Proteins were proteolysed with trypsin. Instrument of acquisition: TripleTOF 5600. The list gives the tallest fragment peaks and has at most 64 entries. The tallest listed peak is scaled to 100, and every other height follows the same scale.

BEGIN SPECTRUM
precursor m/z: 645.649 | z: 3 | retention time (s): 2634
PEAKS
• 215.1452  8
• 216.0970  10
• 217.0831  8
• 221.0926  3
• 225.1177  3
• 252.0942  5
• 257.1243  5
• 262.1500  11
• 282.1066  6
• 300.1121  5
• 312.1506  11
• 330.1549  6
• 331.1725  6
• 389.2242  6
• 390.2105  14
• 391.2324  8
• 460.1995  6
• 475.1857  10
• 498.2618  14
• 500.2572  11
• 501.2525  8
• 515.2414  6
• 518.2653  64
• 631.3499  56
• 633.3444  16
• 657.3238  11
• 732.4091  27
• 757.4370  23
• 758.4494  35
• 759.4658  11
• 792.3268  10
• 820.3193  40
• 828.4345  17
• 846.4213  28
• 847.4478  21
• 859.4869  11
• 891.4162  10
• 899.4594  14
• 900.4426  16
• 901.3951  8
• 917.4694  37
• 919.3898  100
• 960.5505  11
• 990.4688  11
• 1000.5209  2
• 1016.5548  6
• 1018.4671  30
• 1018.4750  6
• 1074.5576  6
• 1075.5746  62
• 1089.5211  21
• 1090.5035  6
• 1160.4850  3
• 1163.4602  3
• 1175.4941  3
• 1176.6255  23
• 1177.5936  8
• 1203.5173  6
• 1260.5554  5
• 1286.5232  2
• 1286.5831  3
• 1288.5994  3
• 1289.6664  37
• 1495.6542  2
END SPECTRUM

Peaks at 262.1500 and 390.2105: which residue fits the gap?
A gap of 128.0605 fits glutamine (Q), residue mass 128.0586.

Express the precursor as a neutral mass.
From (m/z − 1.00728) × 3 we get 1933.925 Da.

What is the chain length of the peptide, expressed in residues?
17 amino acid residues.

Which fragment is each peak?
262.15	y2 +SR
390.21	y3 +Q
518.27	y4 +Q
631.35	y5 +L
732.41	y6 +T
917.47	y8 +AN
1016.55	y9 +V
252.09	b4 2+
820.32	b7 +PGY
919.39	b8 +V
460.20	b8 2+
1018.47	b9 +V
1089.52	b10 +A
500.26	y4-H2O
828.43	y7-H2O
899.46	y8-H2O
900.44	y8-NH3
901.40	b8-H2O
1286.58	b12-H2O
792.33	a7
990.47	a9
216.10	internal-NT
221.09	internal-GY
257.12	internal-QQ

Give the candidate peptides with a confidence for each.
{"YDSHPGYVVANTLQQSR": "99%"}

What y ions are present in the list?
y2, y3, y4, y5, y6, y8 and y9.